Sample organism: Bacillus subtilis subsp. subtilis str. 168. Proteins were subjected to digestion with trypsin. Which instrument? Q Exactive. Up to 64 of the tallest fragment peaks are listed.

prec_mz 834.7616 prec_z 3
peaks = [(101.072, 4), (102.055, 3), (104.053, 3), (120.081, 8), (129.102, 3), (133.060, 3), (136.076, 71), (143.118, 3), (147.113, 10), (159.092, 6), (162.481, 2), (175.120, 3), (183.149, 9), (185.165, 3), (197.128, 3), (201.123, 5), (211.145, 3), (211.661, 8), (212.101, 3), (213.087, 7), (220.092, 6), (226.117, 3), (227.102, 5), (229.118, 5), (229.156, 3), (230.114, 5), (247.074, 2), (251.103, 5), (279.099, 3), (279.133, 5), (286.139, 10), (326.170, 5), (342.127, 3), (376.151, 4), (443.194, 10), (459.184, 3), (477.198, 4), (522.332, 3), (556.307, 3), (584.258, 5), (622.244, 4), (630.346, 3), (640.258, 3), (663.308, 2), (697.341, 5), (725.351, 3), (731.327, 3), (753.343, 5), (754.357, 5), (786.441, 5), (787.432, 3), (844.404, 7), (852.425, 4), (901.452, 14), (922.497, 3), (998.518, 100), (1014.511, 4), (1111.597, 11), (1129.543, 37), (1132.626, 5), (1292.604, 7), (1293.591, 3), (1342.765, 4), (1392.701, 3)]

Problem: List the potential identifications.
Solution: {"FPEDELLGIDYVIPDYTYLVK": 0.99}

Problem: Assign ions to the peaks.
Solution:
147.11,y1
522.33,y4
786.44,y6
901.45,y7
998.52,y8
1111.60,y9
556.31,y9^2+
731.33,b6
844.40,b7
1014.51,b9
1129.54,b10
1292.60,b11
129.10,y1-18
229.16,y2-17
183.15,IP-28 internal
201.12,ID-28 internal
211.15,IP internal
213.09,PD internal
227.10,PE internal
229.12,ID internal
251.10,DY-28 internal
279.10,DY internal
286.14,GID internal
326.17,IPD internal
342.13,PED internal
376.15,PDY internal
477.20,PDYT internal
584.26,PEDEL internal
640.26,PDYTY internal
697.34,PEDELL internal
753.34,PDYTYL internal
102.06,immonium E
120.08,immonium F
136.08,immonium Y

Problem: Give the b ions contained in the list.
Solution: b6, b7, b9, b10 and b11.

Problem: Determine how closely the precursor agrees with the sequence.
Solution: From the calculated m/z, 834.7612, an error of +0.5 ppm follows.